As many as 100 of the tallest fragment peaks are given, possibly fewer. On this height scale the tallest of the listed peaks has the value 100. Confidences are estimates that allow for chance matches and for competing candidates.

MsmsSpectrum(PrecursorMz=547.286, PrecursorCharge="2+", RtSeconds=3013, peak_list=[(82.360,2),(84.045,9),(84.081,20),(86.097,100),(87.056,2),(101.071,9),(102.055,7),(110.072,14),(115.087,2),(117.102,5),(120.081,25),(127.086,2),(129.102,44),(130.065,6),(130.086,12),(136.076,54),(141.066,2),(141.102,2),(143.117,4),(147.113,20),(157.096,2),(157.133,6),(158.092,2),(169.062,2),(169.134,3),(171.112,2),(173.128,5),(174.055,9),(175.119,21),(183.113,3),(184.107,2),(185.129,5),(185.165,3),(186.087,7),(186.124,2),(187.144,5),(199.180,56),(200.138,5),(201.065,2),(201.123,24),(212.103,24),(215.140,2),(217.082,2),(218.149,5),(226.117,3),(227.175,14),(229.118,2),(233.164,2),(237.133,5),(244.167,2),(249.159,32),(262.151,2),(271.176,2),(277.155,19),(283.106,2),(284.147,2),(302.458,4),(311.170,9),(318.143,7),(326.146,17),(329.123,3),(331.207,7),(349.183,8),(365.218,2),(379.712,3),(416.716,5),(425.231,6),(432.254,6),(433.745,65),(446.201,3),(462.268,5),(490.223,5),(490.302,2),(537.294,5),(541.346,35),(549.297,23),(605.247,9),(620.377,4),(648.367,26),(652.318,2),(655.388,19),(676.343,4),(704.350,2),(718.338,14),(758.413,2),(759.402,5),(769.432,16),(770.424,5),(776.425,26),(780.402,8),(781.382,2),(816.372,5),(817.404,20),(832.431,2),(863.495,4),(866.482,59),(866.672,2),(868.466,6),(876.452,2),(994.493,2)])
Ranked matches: {"VW[+31.9898]QVSISSR": "90%"}
PTMs: dioxidation on W2
Molecular formula: C47H76N14O16
Source protein: Small ribosomal subunit protein RACK1 (100117752, A0A7M7QRJ8)
Position in protein: 309-317
Protein's organism: Nasonia vitripennis
Precursor neutral mass: 1092.557 Da
Order not shown by the fragments: none
Peak annotations: 175.119 = y1 +R; 262.151 = y2 +S; 349.183 = y3 +S; 462.268 = y4 +I; 549.297 = y5 +S; 648.367 = y6 +V; 776.425 = y7 +Q; 994.493 = y8 +W[+31.9898]; 318.143 = b2 +VW[+31.9898]; 446.201 = b3 +Q; 158.092 = y1-NH3; 758.413 = y7-H2O; 759.402 = y7-NH3; 379.712 = y7-H2O²⁺; 84.045 = imm(Q-NH3); 86.097 = imm(L/I); 101.071 = imm(Q)

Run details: Organism(s): Nasonia vitripennis. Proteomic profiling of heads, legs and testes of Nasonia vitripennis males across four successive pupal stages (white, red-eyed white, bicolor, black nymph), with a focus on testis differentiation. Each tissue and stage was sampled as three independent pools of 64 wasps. Protease for the digest: trypsin. Note that the instrument was Q Exactive HF.